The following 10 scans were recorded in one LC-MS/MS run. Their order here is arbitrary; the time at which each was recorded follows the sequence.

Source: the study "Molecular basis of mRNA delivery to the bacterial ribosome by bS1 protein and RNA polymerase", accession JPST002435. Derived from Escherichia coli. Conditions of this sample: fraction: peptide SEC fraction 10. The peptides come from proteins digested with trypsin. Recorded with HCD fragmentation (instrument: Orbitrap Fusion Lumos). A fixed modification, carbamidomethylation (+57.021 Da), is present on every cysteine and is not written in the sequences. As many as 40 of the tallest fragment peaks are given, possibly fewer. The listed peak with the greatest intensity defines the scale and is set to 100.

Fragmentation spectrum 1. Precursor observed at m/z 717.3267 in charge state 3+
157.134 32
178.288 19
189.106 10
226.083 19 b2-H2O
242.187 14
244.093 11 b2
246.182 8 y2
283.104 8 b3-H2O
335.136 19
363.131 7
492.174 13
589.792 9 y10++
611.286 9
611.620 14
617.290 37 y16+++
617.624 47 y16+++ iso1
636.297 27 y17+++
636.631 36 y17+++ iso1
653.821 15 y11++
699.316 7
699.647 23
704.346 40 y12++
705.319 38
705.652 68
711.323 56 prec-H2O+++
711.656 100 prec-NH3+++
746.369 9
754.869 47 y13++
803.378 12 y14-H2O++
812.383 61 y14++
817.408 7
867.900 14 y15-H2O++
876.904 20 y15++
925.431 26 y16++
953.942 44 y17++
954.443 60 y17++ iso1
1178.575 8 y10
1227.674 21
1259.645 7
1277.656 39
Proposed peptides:
  ENGPEDTTQDDDMKQSIVK | 99%
Recorded at 39.8 min

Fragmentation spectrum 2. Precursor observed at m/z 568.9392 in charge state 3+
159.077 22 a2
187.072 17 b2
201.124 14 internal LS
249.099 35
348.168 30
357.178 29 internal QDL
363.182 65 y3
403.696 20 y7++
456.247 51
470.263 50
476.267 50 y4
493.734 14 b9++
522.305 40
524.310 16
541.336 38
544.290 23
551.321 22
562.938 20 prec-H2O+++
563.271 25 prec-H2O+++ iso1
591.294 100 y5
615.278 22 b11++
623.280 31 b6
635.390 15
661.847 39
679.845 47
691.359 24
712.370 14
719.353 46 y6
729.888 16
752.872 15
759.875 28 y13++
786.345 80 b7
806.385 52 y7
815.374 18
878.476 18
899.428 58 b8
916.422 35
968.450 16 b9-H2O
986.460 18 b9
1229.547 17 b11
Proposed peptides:
  DAADHIYLSQDLGMR | 99%
Recorded at 65.7 min

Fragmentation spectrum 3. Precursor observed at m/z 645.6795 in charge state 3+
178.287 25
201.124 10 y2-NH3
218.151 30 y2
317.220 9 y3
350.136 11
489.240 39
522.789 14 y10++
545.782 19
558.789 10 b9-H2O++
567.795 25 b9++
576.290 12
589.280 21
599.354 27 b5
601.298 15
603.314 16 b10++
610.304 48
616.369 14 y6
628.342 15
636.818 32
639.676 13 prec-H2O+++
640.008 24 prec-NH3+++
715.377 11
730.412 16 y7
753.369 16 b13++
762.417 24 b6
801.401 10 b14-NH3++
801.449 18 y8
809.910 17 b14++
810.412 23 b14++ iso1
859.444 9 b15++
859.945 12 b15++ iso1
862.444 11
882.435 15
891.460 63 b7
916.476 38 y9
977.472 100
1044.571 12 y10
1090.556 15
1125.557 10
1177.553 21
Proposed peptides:
  VRITEYEKDANGELVAK | 99%
Recorded at 42.2 min

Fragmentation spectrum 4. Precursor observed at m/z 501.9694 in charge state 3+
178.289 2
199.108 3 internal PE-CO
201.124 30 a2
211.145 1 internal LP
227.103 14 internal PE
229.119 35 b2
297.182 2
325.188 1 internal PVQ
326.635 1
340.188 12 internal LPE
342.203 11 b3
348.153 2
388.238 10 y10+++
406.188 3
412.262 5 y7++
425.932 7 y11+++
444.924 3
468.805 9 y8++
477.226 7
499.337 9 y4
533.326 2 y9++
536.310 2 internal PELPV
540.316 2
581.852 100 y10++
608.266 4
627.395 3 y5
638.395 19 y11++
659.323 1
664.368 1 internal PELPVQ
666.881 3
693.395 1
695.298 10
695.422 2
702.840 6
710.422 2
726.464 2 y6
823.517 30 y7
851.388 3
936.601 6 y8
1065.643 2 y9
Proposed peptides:
  DLLPELPVQPVRK | 99%
Recorded at 71.3 min

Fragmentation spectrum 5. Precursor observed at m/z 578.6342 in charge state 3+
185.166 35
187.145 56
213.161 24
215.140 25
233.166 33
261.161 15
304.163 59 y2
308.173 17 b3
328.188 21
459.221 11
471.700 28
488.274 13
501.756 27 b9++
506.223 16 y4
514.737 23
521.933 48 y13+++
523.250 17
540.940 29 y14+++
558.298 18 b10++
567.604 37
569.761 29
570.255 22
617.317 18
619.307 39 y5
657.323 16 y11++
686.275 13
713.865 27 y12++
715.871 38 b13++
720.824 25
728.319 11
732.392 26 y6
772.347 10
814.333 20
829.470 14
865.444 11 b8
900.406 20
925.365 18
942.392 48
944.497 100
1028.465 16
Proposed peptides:
  IGHLDEVTHIISDER | 99%
Recorded at 56.9 min

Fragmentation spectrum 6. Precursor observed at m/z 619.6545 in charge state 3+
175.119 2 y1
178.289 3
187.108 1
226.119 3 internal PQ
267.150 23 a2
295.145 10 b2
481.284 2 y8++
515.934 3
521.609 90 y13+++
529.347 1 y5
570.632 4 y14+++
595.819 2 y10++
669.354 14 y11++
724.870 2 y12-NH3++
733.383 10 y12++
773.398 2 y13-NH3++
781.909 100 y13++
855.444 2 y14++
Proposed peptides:
  FFPQFNDRFEAIAVR | 99%
Recorded at 77.5 min

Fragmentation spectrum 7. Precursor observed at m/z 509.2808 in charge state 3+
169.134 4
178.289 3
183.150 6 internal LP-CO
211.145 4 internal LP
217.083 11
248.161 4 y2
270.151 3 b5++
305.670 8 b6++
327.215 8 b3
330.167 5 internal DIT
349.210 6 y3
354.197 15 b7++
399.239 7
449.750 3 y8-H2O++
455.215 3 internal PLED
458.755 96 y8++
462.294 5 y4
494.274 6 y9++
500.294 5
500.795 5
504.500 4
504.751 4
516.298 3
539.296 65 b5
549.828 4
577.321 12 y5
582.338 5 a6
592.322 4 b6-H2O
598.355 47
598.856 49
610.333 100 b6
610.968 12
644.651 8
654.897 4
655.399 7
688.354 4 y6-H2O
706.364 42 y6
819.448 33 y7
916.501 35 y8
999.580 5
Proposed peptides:
  RGLPDAPLEDITTK | 99%
Recorded at 55.7 min

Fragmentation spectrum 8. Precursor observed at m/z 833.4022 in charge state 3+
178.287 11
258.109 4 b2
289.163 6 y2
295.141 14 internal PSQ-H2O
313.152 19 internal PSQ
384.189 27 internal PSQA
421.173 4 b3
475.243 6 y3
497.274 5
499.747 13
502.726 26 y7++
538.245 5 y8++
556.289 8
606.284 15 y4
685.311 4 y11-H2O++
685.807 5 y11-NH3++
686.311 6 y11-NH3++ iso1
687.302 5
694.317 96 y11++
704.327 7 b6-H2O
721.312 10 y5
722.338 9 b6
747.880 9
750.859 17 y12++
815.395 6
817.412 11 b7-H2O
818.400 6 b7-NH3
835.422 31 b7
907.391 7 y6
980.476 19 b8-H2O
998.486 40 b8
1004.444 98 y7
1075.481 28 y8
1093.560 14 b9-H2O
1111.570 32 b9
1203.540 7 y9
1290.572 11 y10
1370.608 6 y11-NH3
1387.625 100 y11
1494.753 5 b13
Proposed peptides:
  QEYTSLLYIPSQAPWDMWNR | 99%
Recorded at 100.4 min

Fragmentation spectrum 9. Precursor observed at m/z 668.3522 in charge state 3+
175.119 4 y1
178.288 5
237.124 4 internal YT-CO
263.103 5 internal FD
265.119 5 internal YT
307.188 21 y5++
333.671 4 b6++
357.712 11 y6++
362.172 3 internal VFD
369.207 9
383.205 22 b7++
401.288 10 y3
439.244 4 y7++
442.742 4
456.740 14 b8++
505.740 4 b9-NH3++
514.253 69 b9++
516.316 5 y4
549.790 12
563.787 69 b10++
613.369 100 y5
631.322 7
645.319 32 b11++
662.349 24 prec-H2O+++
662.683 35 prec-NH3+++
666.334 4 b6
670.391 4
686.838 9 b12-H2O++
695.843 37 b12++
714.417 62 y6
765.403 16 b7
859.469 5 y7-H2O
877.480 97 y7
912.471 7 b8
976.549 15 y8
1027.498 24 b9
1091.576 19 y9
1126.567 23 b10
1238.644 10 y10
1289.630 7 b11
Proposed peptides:
  KTHNQGVFDVYTPDILR | 99%
Recorded at 63.6 min

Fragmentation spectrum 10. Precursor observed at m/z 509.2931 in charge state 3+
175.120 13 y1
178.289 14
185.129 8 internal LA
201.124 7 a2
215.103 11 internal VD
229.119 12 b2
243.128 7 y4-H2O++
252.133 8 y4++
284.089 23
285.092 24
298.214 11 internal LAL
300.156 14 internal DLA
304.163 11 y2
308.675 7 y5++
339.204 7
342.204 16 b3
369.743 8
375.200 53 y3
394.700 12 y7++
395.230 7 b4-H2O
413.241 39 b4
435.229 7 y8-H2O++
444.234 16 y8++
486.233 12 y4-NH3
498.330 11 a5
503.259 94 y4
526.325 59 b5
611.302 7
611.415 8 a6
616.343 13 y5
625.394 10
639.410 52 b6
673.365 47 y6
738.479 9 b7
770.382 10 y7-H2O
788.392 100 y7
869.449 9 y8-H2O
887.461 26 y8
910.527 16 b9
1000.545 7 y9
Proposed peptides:
  LDLALLVDGLQAER | 99%
Recorded at 99.7 min